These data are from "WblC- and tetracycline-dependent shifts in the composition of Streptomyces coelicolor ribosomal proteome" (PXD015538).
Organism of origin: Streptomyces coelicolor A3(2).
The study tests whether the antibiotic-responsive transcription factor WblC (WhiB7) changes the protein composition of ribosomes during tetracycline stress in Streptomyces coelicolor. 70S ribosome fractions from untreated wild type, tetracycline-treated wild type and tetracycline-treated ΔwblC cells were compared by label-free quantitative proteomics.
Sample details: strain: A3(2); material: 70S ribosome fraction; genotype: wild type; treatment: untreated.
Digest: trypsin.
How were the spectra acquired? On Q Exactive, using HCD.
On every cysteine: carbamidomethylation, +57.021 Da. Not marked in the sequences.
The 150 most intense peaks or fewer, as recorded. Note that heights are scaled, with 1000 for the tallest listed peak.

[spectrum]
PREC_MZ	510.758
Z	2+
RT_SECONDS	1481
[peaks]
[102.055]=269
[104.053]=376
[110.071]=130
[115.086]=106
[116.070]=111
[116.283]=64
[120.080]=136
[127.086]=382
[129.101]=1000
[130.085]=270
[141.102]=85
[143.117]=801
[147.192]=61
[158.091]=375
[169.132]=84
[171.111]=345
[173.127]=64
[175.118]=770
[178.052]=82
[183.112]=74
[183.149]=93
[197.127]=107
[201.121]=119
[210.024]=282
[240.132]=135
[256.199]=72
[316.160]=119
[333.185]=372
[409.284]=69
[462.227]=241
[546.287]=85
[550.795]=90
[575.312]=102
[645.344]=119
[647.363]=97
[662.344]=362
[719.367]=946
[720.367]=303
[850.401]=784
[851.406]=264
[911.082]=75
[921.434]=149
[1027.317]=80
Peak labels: 102.06 imm E; 104.05 imm M; 143.12 a2; 158.09 y1-NH3; 171.11 b2; 173.13 int. SL-CO; 175.12 y1; 183.11 int. SL-H2O; 201.12 int. SL; 316.16 y3-NH3; 333.19 y3; 462.23 y4; 575.31 y5; 662.34 y6; 719.37 y7; 720.37 y7 13C; 850.40 y8; 851.41 y8 13C; 921.43 y9
Candidate: VAMGSLESAR - secure
Cleavages seen: 8 of 9
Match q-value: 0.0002
Stretches of unproven order: S8-A9